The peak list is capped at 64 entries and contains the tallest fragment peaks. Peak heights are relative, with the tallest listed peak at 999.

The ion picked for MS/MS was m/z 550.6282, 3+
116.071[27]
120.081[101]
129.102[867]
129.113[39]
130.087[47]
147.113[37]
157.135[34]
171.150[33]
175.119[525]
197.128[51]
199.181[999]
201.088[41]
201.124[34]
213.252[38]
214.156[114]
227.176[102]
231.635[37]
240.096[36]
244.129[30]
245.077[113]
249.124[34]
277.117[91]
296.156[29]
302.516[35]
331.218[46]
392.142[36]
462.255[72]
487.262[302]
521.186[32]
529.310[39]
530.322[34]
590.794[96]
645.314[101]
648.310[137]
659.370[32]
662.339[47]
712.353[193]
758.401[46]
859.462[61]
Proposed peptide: LIKDEFEIAEMRR
Match confidence: 99%
Calculated mass: 1648.8607 Da; Precursor error: +1.3 ppm; Intensity explained: 61%; Neutral mass: 1648.863 Da; Order not fixed by the main ion series: E5-I8
Peak annotations: 120.08 [F immonium], 129.11 [R immonium], 175.12 [y1], 199.18 [a2], 201.09 [int AE], 227.18 [b2], 231.64 [y3^2], 244.13 [int KD], 245.08 [int DE], 249.12 [int EF-CO], 277.12 [int EF], 296.16 [y4^2], 331.22 [y2], 462.26 [y3], 521.19 [int DEFE], 590.79 [y9^2], 645.31 [y5-NH3], 648.31 [y10^2], 662.34 [y5], 712.35 [y11^2], 758.40 [y6-NH3]

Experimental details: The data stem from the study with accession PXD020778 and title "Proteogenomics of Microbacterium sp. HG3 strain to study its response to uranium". Source organism: Microbacterium sp. Recorded for this sample: strain: HG3. Protein cleavage by trypsin. Spectra were acquired on Q Exactive HF.